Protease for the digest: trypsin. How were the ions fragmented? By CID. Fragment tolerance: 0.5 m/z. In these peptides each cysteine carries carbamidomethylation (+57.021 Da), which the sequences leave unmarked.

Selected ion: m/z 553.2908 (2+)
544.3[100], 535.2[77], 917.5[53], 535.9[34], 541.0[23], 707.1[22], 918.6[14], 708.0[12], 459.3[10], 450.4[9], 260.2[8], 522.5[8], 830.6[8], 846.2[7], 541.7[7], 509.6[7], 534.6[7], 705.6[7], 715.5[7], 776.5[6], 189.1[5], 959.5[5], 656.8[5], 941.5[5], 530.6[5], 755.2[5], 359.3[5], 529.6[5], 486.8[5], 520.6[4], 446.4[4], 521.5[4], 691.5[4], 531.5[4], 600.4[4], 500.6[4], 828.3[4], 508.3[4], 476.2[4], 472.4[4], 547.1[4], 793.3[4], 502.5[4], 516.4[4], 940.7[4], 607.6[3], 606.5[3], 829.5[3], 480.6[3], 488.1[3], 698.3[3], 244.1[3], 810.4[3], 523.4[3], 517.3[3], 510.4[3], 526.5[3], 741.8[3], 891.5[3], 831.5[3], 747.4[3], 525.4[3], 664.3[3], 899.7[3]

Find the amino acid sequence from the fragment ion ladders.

The precursor has m/z 553.2908 and charge 2+, which gives a neutral mass of 1104.567 Da.

y ladder from the C-terminus, baseline water + proton = 19.018:
y2 260.2: +241.2 = a mass that would fit K/Q + L/I
y3 359.3: +99.1 = V
y4 472.4: +113.1 = L/I
y5 600.4: +128.0 = K/Q
y6 715.5: +115.1 = D
y7 830.6: +115.1 = D
y8 917.5: +86.9 = S
Whole peptide (MH+) minus the last y ion: 188.1 = a mass that would fit G + M, or S + T

b series, reading in from the N-terminus, initial value a proton (1.007):
b2 189.1: +188.1 = a mass that would fit G + M, or S + T
b? 747.4: +558.3 = a gap (residues unknown)
b? 959.5: +212.1 = a mass that would fit D + P, or L/I + V
Mass difference, last b ion to MH+ minus H2O: 128.1 = K/Q

b 959.5 plus y 260.2 differs from the neutral mass plus two protons by 113.1 = L/I

Sequence with mass gaps: (188.1 Da)SDD(K/Q)LVL(K/Q). Mass does not tell L from I, so L stands for either.

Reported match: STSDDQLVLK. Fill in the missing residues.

ST weighs 188.080, for the gap of 188.1.
Peptide mass: 1104.566 Da (calculated).

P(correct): 0.99
Fragment assignments: y2 = 260.2 | y3 = 359.3 | y4 = 472.4 | y5 = 600.4 | y6 = 715.5 | y7 = 830.6 | y8 = 917.5 | y8^2 = 459.3 | b2 = 189.1 | b7 = 747.4 | b9 = 959.5 | y8-H2O^2 = 450.4 | b5-H2O = 488.1 | b8-H2O = 828.3 | b9-H2O = 941.5 | precursor-H2O^2 = 544.3 | y7 isotope = 831.5 | y8 isotope = 918.6